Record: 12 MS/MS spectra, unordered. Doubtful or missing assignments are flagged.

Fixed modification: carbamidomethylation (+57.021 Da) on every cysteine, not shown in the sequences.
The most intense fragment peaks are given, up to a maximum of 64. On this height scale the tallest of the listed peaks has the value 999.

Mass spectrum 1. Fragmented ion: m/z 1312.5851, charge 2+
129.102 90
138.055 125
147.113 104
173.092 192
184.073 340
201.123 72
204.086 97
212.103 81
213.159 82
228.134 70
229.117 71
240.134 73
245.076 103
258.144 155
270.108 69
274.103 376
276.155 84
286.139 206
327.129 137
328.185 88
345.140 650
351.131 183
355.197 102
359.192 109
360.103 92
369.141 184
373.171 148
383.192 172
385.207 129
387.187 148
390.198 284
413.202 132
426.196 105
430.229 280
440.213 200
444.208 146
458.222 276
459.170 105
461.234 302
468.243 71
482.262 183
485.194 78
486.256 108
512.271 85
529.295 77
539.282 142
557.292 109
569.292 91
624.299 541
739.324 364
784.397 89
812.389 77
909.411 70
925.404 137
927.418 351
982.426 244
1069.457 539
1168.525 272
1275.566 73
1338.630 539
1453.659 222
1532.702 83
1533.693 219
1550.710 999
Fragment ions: 147.113 -> y1; 276.155 -> y2; 390.198 -> y3; 461.234 -> y4; 624.299 -> y5; 739.324 -> y6; 925.404 -> y7; 982.426 -> y8; 1069.457 -> y9; 1168.525 -> y10; 1338.630 -> y12; 1453.659 -> y13; 1550.710 -> y14; 173.092 -> b2; 345.140 -> b4; 458.222 -> b5; 557.292 -> b6; 129.102 -> y1-H2O; 258.144 -> y2-H2O; 373.171 -> y3-NH3; 444.208 -> y4-NH3; 1532.702 -> y14-H2O; 1533.693 -> y14-NH3; 212.103 -> b3-H2O; 327.129 -> b4-H2O; 440.213 -> b5-H2O; 539.282 -> b6-H2O; 430.229 -> a5; 529.295 -> a6; 201.123 -> int. DI-CO; 213.159 -> int. IV; 229.117 -> int. DI; 245.076 -> int. DE; 270.108 -> int. PN(+0.98)G; 274.103 -> int. TGD; 286.139 -> int. GDI; 328.185 -> int. DIV; 360.103 -> int. DED; 383.192 -> int. PN(+0.98)GI; 385.207 -> int. GDIV; 387.187 -> int. TGDI; 459.170 -> int. VDED; 482.262 -> int. PN(+0.98)GIV; 569.292 -> int. PN(+0.98)GIVS
Hits:
#1 ATGDIVDEDSAPN(+0.98)GIVSGWDYANEK [0.90]
Precursor neutral mass: 2623.156 Da
Residues the ladder does not order: A1-T2, G3-D4, D7-A11, G14-I15

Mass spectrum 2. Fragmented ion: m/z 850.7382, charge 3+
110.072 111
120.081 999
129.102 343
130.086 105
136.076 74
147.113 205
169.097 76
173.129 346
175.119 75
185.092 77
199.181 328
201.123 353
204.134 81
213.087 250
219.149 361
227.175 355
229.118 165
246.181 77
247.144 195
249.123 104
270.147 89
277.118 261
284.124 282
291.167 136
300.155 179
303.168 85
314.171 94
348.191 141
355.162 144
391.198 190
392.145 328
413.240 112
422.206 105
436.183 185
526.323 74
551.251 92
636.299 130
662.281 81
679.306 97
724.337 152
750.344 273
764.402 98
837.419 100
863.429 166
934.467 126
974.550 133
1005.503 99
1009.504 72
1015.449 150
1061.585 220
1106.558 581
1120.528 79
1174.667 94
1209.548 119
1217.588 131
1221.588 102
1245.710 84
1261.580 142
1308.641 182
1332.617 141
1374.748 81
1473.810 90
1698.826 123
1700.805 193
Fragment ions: 147.113 -> y1; 204.134 -> y2; 291.167 -> y3; 422.206 -> y4; 551.251 -> y5; 679.306 -> y6; 750.344 -> y7; 863.429 -> y8; 934.467 -> y9; 1005.503 -> y10; 1120.528 -> y11; 1217.588 -> y12; 247.144 -> b2; 1261.580 -> b11; 1332.617 -> b12; 129.102 -> y1-H2O; 130.086 -> y1-NH3; 662.281 -> y6-NH3; 636.299 -> y13-NH3^2+; 219.149 -> a2; 284.124 -> int. DAP; 300.155 -> int. IDA; 314.171 -> int. VVD; 355.162 -> int. APDA; 110.072 -> immonium H; 120.081 -> immonium F; 136.076 -> immonium Y
Hits:
#1 FVVDGQHSYIDAPDAALAQEMSGK selected as M+1 [0.99]
Precursor neutral mass: 2549.193 Da (M+1 peak)
Residues the ladder does not order: F1-V2, V3-D11

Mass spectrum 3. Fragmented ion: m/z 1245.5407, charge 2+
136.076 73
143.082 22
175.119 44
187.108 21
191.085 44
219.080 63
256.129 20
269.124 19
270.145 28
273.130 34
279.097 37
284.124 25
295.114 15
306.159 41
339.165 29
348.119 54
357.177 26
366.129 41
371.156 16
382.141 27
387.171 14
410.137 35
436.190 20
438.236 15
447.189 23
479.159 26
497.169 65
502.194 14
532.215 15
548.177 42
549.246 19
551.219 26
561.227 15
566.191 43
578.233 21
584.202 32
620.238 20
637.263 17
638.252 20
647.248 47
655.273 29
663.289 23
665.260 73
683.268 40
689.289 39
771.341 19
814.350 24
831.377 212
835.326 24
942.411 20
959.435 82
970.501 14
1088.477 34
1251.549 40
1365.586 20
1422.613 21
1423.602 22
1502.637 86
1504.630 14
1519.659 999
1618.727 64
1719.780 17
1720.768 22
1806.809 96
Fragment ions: 175.119 -> y1; 306.159 -> y2; 549.246 -> y4; 663.289 -> y5; 831.377 -> y7; 959.435 -> y8; 1088.477 -> y9; 1251.549 -> y10; 1365.586 -> y11; 1422.613 -> y12; 1519.659 -> y13; 1618.727 -> y14; 1719.780 -> y15; 1806.809 -> y16; 219.080 -> b2; 382.141 -> b3; 497.169 -> b4; 584.202 -> b5; 683.268 -> b6; 532.215 -> y4-NH3; 814.350 -> y7-NH3; 942.411 -> y8-NH3; 1502.637 -> y13-NH3; 479.159 -> b4-H2O; 566.191 -> b5-H2O; 665.260 -> b6-H2O; 191.085 -> a2; 655.273 -> a6; 187.108 -> int. SV; 269.124 -> int. PGN; 279.097 -> int. YD; 348.119 -> int. YDS-H2O; 366.129 -> int. YDS; 410.137 -> int. MYD; 561.227 -> int. PGNYE; 689.289 -> int. PGNYEQ; 136.076 -> immonium Y
Hits:
#1 SMYDSVSTVPGNYEQPANNEMR selected as M+1 [0.99]
Precursor neutral mass: 2489.067 Da (M+1 peak)
Residues the ladder does not order: S1-M2, P16-A17, N19-E20

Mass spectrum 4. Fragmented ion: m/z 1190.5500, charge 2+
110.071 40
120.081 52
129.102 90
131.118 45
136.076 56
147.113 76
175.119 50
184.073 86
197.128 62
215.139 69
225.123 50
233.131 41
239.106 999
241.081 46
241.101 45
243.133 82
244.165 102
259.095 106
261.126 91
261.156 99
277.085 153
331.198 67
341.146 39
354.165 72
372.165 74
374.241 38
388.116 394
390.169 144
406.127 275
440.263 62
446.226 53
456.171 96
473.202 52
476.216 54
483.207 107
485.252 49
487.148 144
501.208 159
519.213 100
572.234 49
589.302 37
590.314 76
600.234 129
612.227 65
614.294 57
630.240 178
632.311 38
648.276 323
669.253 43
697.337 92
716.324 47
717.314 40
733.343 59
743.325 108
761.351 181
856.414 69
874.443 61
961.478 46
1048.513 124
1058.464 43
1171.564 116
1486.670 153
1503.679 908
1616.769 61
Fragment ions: 147.113 -> y1; 244.165 -> y2; 331.198 -> y3; 446.226 -> y4; 648.276 -> y6; 874.443 -> y8; 961.478 -> y9; 1048.513 -> y10; 1616.769 -> y15; 243.133 -> b2; 761.351 -> b6; 1503.679 -> b13; 129.102 -> y1-H2O; 1486.670 -> y14-NH3; 225.123 -> b2-H2O; 354.165 -> b3-H2O; 483.207 -> b4-H2O; 630.240 -> b5-H2O; 697.337 -> b6-CH4SO; 743.325 -> b6-H2O; 856.414 -> b7-H2O; 215.139 -> a2; 733.343 -> a6; 341.146 -> int. PEN; 388.116 -> int. EEM(+15.99)-H2O; 390.169 -> int. EM(+15.99)L; 406.127 -> int. EEM(+15.99); 456.171 -> int. PEND; 519.213 -> int. IEEM(+15.99)
Hits:
#1 EIEEM(+15.99)LLPENDSSLISDDSPK selected as M+3 [0.90]
Precursor neutral mass: 2379.085 Da (M+3 peak)
Residues the ladder does not order: E1-I2, E3-L6, L7-D11, S16-D17

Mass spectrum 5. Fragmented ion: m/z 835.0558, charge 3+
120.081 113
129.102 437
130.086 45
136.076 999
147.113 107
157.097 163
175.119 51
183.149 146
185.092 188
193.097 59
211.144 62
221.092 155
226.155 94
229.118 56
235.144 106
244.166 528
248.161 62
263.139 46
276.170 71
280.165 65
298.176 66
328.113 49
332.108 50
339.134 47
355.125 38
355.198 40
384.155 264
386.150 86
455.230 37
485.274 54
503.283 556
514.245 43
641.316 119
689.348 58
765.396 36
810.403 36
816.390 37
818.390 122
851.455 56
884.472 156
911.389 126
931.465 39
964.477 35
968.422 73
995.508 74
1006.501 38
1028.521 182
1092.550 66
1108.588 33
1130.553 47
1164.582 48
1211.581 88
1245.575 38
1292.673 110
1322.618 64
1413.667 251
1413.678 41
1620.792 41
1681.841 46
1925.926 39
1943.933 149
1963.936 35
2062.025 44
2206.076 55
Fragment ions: 147.113 -> y1; 248.161 -> y2; 503.283 -> y5; 689.348 -> y7; 818.390 -> y8; 931.465 -> y9; 1028.521 -> y10; 1245.575 -> y12; 1413.667 -> y14; 221.092 -> b2; 384.155 -> b3; 129.102 -> y1-H2O; 130.086 -> y1-NH3; 485.274 -> y5-H2O; 193.097 -> a2; 157.097 -> int. PS-CO; 183.149 -> int. PI-CO; 185.092 -> int. PS; 211.144 -> int. PI; 226.155 -> int. KP; 229.118 -> int. VE; 235.144 -> int. YV-CO; 263.139 -> int. YV; 276.170 -> int. FK; 332.108 -> int. ESD; 386.150 -> int. PAGC; 120.081 -> immonium F; 136.076 -> immonium Y
Hits:
#1 YGYVESDFKPAGCPIEADPSATK selected as M+1 [0.99]
Precursor neutral mass: 2502.146 Da (M+1 peak)
Residues the ladder does not order: Y1-G2, V4-K9, P10-A11, G12-C13, A17-D18, P19-A21

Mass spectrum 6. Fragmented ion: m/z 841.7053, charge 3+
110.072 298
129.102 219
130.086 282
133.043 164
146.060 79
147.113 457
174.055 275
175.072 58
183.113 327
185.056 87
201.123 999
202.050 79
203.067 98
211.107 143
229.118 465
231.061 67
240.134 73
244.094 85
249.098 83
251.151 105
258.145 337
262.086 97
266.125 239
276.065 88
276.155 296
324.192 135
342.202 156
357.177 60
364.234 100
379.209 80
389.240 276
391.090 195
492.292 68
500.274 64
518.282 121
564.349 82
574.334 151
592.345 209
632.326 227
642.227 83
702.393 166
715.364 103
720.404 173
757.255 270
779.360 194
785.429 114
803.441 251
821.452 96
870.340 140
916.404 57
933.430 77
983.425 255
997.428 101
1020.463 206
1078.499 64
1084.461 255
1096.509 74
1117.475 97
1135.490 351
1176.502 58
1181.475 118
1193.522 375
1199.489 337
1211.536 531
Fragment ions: 147.113 -> y1; 276.155 -> y2; 389.240 -> y3; 518.282 -> y4; 632.326 -> y5; 779.360 -> y6; 997.428 -> y7; 1084.461 -> y8; 1199.489 -> y9; 229.118 -> b2; 342.202 -> b3; 592.345 -> b5; 720.404 -> b6; 821.452 -> b7; 1096.509 -> b9; 1211.536 -> b10; 129.102 -> y1-H2O; 130.086 -> y1-NH3; 258.145 -> y2-H2O; 500.274 -> y4-H2O; 715.364 -> y6-CH4SO; 933.430 -> y7-CH4SO; 1020.463 -> y8-CH4SO; 1135.490 -> y9-CH4SO; 1181.475 -> y9-H2O; 211.107 -> b2-H2O; 324.192 -> b3-H2O; 574.334 -> b5-H2O; 702.393 -> b6-H2O; 803.441 -> b7-H2O; 1078.499 -> b9-H2O; 1193.522 -> b10-H2O; 201.123 -> a2; 564.349 -> a5; 175.072 -> int. DS-CO; 185.056 -> int. DS-H2O; 203.067 -> int. DS; 231.061 -> int. DD; 244.094 -> int. NE; 251.151 -> int. LH; 262.086 -> int. TC; 266.125 -> int. HQ; 276.065 -> int. CD; 357.177 -> int. NEL; 364.234 -> int. LLH; 379.209 -> int. LHQ; 391.090 -> int. CDD; 492.292 -> int. LLHQ; 110.072 -> immonium H; 133.043 -> immonium C(cam)
Hits:
#1 EVLLHQTCDDIDSW(+31.99)M(+15.99)NELEK [0.90]
Precursor neutral mass: 2522.094 Da
Residues the ladder does not order: E1-V2, L4-H5, C8-D9

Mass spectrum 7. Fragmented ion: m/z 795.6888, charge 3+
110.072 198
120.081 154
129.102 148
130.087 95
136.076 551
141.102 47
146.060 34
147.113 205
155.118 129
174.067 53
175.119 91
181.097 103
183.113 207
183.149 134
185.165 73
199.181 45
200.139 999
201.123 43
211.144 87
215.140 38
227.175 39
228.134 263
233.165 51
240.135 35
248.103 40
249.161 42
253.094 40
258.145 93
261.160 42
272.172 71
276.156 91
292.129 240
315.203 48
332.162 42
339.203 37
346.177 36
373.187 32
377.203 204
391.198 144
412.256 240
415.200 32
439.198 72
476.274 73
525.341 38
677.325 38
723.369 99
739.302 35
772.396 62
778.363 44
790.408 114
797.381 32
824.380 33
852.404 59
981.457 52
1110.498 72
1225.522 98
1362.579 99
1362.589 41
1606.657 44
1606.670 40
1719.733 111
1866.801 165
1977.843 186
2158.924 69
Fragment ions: 147.113 -> y1; 276.156 -> y2; 377.203 -> y3; 476.274 -> y4; 723.369 -> y6; 852.404 -> y7; 981.457 -> y8; 1110.498 -> y9; 1225.522 -> y10; 1362.579 -> y11; 739.302 -> y12^2+; 1606.657 -> y13; 1866.801 -> y15; 228.134 -> b2; 391.198 -> b3; 1719.733 -> b14; 129.102 -> y1-H2O; 130.087 -> y1-NH3; 258.145 -> y2-H2O; 1977.843 -> y16-NH3; 373.187 -> b3-H2O; 200.139 -> a2; 183.113 -> int. VT-H2O; 201.123 -> int. VT; 233.165 -> int. FL-CO; 248.103 -> int. GW(+3.99); 253.094 -> int. DH; 261.160 -> int. FL; 292.129 -> int. YQ; 439.198 -> int. YQF; 110.072 -> immonium H; 120.081 -> immonium F; 136.076 -> immonium Y
Hits:
#1 NLYQFLEDHDEEEGW(+3.99)VTEK [0.90]
Precursor neutral mass: 2384.045 Da
Residues the ladder does not order: N1-L2, F5-L6

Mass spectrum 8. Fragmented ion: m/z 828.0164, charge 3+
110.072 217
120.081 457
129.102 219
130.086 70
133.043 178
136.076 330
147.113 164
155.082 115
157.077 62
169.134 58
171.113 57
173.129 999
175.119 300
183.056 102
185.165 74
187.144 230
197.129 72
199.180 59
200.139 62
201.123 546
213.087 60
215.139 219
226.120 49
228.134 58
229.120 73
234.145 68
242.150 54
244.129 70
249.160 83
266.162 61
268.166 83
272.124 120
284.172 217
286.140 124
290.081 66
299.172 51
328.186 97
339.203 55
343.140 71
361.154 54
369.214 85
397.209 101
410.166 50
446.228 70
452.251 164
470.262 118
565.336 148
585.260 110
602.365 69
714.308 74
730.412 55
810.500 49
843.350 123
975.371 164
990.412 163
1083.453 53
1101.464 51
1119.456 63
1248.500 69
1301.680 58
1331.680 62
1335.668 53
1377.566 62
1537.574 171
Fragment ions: 147.113 -> y1; 284.172 -> y2; 585.260 -> y5; 714.308 -> y6; 843.350 -> y7; 990.412 -> y8; 1119.456 -> y9; 1248.500 -> y10; 1537.574 -> y12; 201.123 -> b2; 129.102 -> y1-H2O; 130.086 -> y1-NH3; 266.162 -> y2-H2O; 173.129 -> a2; 229.120 -> int. ID; 272.124 -> int. DGV; 286.140 -> int. IDG; 290.081 -> int. CE; 361.154 -> int. CSI; 110.072 -> immonium H; 120.081 -> immonium F; 133.043 -> immonium C(cam)
Hits:
#1 SLIDGVCSICEEEFEEGEDHK [0.99]
Precursor neutral mass: 2481.027 Da
Cleavage: one end was not made by the enzyme
Residues the ladder does not order: S1-L2, I3-I9, C10-E11, G17-D19

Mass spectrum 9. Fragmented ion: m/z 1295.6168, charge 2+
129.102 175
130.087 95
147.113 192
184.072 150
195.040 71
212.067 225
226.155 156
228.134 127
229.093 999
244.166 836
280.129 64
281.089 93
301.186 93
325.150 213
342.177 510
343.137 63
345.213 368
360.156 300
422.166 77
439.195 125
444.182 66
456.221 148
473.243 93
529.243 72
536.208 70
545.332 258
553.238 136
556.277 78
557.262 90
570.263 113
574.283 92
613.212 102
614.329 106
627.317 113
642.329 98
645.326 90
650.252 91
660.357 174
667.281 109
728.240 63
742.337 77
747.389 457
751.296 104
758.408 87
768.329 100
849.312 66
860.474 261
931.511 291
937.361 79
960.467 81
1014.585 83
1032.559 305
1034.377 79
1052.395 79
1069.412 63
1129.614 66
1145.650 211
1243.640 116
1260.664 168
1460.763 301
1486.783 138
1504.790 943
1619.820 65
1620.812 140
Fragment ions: 147.113 -> y1; 244.166 -> y2; 345.213 -> y3; 545.332 -> y5; 660.357 -> y6; 747.389 -> y7; 860.474 -> y8; 931.511 -> y9; 1032.559 -> y10; 1145.650 -> y11; 1260.664 -> y12; 1504.790 -> y14; 1619.820 -> y15; 229.093 -> b2; 342.177 -> b3; 456.221 -> b4; 570.263 -> b5; 129.102 -> y1-H2O; 130.087 -> y1-NH3; 226.155 -> y2-H2O; 1243.640 -> y12-NH3; 1486.783 -> y14-H2O; 212.067 -> b2-NH3; 325.150 -> b3-NH3; 439.195 -> b4-NH3; 553.238 -> b5-NH3; 667.281 -> b6-NH3; 768.329 -> b7-NH3; 1069.412 -> b10-NH3; 228.134 -> int. NL; 343.137 -> int. NNN; 360.156 -> int. DPF; 444.182 -> int. NNNT; 473.243 -> int. PFDL; 574.283 -> int. PFDLT; 645.326 -> int. PFDLTA
Hits:
#1 NNLNNNTDADPFDLTALSDSLTPK [0.99]
Precursor neutral mass: 2589.219 Da
Residues the ladder does not order: N6-A9, P11-F12, S20-L21

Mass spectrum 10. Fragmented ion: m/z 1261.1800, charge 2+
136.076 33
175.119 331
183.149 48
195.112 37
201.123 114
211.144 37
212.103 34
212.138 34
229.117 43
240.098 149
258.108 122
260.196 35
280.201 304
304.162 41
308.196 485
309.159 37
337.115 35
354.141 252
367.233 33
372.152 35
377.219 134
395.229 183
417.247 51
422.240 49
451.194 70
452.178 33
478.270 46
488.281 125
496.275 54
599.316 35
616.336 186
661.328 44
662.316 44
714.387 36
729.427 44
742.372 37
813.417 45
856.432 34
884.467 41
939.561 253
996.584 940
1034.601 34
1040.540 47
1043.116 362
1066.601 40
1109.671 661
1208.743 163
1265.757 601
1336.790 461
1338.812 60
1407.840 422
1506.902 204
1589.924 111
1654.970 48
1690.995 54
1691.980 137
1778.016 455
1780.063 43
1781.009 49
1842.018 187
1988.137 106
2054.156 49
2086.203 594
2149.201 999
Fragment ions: 175.119 -> y1; 304.162 -> y2; 417.247 -> y3; 488.281 -> y4; 616.336 -> y5; 729.427 -> y6; 939.561 -> y8; 996.584 -> y9; 1109.671 -> y10; 1208.743 -> y11; 1265.757 -> y12; 1336.790 -> y13; 1407.840 -> y14; 1506.902 -> y15; 1842.018 -> y18; 2149.201 -> y21; 258.108 -> b2; 372.152 -> b3; 599.316 -> y5-NH3; 1690.995 -> y17-CH4SO; 1778.016 -> y18-CH4SO; 1066.601 -> y21-NH3^2+; 240.098 -> b2-H2O; 354.141 -> b3-H2O; 451.194 -> b4-H2O; 452.178 -> b4-NH3; 661.328 -> b6-H2O; 662.316 -> b6-NH3; 183.149 -> int. PI-CO; 195.112 -> int. PP; 201.123 -> int. IS; 211.144 -> int. PI; 212.103 -> int. NP; 308.196 -> int. PPI; 367.233 -> int. VIGP; 395.229 -> int. PPIS; 422.240 -> int. NPPI; 496.275 -> int. PPIST
Hits:
#1 EQNPPISTM(+15.99)VAAGVIGPLIQALER selected as M+1 [0.99]
Precursor neutral mass: 2520.345 Da (M+1 peak)
Residues the ladder does not order: E1-Q2, P4-I6, S7-M9, P17-L18

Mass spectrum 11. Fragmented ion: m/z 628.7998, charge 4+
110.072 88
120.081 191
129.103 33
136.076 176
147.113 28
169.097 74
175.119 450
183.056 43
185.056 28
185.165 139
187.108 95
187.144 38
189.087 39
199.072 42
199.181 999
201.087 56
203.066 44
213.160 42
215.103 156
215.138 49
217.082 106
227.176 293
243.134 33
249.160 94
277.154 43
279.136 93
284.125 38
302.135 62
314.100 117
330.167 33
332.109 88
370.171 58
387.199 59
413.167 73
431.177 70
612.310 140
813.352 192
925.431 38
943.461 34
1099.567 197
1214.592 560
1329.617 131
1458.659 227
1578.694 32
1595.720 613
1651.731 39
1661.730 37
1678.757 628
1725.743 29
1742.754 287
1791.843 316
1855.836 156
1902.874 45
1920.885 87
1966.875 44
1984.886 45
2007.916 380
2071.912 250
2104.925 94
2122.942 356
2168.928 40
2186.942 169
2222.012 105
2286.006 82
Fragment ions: 175.119 -> y1; 387.199 -> y3; 612.310 -> y5; 943.461 -> y7; 1099.567 -> y8; 1214.592 -> y9; 1329.617 -> y10; 1458.659 -> y11; 1595.720 -> y12; 1742.754 -> y13; 1855.836 -> y14; 1984.886 -> y15; 2071.912 -> y16; 2186.942 -> y17; 2286.006 -> y18; 227.176 -> b2; 370.171 -> y3-NH3; 813.352 -> y6-NH3; 1578.694 -> y12-NH3; 1678.757 -> y13-CH4SO; 1725.743 -> y13-NH3; 1791.843 -> y14-CH4SO; 1920.885 -> y15-CH4SO; 1966.875 -> y15-H2O; 2007.916 -> y16-CH4SO; 2122.942 -> y17-CH4SO; 2168.928 -> y17-H2O; 2222.012 -> y18-CH4SO; 199.181 -> a2; 185.056 -> int. DS-H2O; 185.165 -> int. IV-CO; 187.108 -> int. VD-CO; 189.087 -> int. SE-CO; 199.072 -> int. SE-H2O; 203.066 -> int. DS; 213.160 -> int. IV; 215.103 -> int. VD; 215.138 -> int. EI-CO; 217.082 -> int. SE; 243.134 -> int. EI; 284.125 -> int. VDS-H2O; 302.135 -> int. VDS; 314.100 -> int. DSE-H2O; 330.167 -> int. SEI; 332.109 -> int. DSE; 431.177 -> int. VDSE; 110.072 -> immonium H
Hits:
#1 IIVDSEIM(+15.99)HEDDRLW(+31.99)PQPDR [0.90]
Precursor neutral mass: 2511.170 Da
Residues the ladder does not order: L14-W15, P16-Q17, P18-D19

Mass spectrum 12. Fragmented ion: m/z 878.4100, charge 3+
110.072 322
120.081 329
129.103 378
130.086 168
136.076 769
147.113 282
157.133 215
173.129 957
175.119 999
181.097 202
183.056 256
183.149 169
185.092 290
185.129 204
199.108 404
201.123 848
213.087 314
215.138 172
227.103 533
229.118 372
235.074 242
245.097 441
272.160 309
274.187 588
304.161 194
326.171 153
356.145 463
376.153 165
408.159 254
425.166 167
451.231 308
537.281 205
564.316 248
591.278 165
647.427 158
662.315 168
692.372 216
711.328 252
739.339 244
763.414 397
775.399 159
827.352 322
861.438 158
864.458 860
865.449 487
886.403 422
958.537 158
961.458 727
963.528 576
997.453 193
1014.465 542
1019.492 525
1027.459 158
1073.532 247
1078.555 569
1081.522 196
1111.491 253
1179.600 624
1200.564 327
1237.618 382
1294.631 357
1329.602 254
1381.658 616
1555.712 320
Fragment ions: 147.113 -> y1; 537.281 -> y10^2+; 961.458 -> y18^2+; 711.328 -> b7; 1111.491 -> b11; 129.103 -> y1-H2O; 130.086 -> y1-NH3; 110.072 -> immonium H; 136.076 -> immonium Y
Hits:
#1 HAMVNSALGDDVYGEDPTVNALESK selected as M+1 [0.50]
Precursor neutral mass: 2632.208 Da (M+1 peak)

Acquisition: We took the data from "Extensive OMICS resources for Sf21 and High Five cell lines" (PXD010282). The study covers Spodoptera frugiperda and Trichoplusia ni. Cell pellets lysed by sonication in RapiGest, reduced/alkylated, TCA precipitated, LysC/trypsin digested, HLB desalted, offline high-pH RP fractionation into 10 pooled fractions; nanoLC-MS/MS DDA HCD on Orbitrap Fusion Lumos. The digesting enzyme was trypsin. Processing: isotope clusters collapsed and converted to charge 1; other peaks left as measured.